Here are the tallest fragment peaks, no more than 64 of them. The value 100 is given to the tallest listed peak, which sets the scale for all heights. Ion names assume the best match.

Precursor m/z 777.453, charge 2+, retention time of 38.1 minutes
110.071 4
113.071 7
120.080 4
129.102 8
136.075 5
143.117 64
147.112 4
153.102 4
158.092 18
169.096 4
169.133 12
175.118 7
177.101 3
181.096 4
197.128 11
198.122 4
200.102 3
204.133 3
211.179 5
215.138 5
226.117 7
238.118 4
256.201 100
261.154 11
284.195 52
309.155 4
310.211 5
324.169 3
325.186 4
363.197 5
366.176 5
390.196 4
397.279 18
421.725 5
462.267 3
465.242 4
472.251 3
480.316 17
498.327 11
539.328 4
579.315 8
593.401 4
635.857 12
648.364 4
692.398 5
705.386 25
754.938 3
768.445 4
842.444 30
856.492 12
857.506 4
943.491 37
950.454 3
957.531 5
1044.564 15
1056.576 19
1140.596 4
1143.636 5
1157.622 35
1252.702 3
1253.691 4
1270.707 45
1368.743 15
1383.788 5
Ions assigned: y1 = 175.12, y3 = 363.20, y4 = 462.27, y6 = 648.36, y7 = 705.39, y8 = 842.44, y8^2+ = 421.73, y9 = 943.49, y9^2+ = 472.25, y10 = 1056.58, y11 = 1157.62, y11^2+ = 579.32, y12 = 1270.71, y12^2+ = 635.86, y13 = 1383.79, y13^2+ = 692.40, b2 = 284.20, b3 = 397.28, b4 = 498.33, y1-17 = 158.09, y11-17 = 1140.60, y12-18 = 1252.70, b4-18 = 480.32, b5-18 = 593.40, a1 = 143.12, a2 = 256.20, precursor-18^2+ = 768.45, int. LT-18 = 197.13, int. LT = 215.14, imm H = 110.07
Putative peptide: (cam)-LILTLTHGSVVSTR - 85%
Mods: carbamidomethylation on the N-terminus; Chemical formula: C68H120N20O21; Theoretical neutral mass: 1552.8937 Da; Matched intensity: 75%; Backbone bonds with an ion: 11 of 13; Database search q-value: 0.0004; Precursor neutral mass: 1552.891 Da; Stretches of unproven order: S9-V10, S12-T13

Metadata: Sample conditions: material: liver. Protease for the digest: trypsin. Peptides were fragmented with HCD.